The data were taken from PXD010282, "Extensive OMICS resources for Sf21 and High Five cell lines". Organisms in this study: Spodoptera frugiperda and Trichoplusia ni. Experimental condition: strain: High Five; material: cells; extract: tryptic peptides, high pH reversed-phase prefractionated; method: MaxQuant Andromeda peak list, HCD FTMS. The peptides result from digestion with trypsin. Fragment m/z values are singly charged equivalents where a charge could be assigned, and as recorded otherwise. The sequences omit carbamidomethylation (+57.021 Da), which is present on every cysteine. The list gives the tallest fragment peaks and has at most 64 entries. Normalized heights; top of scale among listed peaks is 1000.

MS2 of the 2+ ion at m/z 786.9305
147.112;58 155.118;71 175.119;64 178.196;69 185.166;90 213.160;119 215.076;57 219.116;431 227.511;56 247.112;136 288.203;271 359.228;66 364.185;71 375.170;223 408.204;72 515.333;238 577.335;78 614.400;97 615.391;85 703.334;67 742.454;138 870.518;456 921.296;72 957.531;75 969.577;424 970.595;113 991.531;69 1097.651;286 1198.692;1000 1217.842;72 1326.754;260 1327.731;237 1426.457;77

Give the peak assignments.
[(175.119, "y1"), (185.166, "int VL-CO"), (213.160, "int VL"), (219.116, "a2"), (247.112, "b2"), (288.203, "y2"), (375.170, "b3"), (515.333, "y4"), (614.400, "y5"), (703.334, "b6"), (742.454, "y6"), (870.518, "y7"), (969.577, "y8"), (1097.651, "y9"), (1198.692, "y10"), (1326.754, "y11")]

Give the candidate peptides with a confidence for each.
1. M[Oxidation]VQTQVQQVQVLR (99%)

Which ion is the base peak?
m/z 1198.692 corresponds to y10, i.e. the last 10 residues (TQVQQVQVLR), charge 1+.

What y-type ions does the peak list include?
y1, y2, y4, y5, y6, y7, y8, y9, y10 and y11.